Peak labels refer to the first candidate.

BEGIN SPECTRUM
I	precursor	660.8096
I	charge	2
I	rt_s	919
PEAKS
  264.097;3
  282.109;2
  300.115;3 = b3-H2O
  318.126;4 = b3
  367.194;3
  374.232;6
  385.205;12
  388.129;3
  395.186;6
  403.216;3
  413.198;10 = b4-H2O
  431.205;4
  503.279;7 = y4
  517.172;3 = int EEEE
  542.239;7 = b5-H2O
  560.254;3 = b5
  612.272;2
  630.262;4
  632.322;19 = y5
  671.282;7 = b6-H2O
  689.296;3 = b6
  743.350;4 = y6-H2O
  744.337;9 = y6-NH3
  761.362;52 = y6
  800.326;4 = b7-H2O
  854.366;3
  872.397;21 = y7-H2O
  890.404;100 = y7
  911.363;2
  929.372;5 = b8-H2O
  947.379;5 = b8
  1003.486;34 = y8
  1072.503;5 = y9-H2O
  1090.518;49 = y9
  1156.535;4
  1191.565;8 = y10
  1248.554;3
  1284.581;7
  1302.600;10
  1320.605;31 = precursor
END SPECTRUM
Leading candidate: ETSIEEEELNK, 99%
Mods: none | Chemical formula: C54H89N13O25 | Precursor error: -3.5 ppm | Cleavages seen: 8 of 10 | Protein's organism: Periconia digitata | Order not fixed by the main ion series: L9-K11

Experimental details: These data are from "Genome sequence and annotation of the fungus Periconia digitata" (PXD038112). The sample was taken from Periconia digitata. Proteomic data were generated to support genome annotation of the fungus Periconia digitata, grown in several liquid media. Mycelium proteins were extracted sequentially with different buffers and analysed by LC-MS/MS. Experimental condition: strain: Y3 (CNCM I-4278); material: mycelium. Digestion protease: trypsin. The mass spectrometer was timsTOF Pro.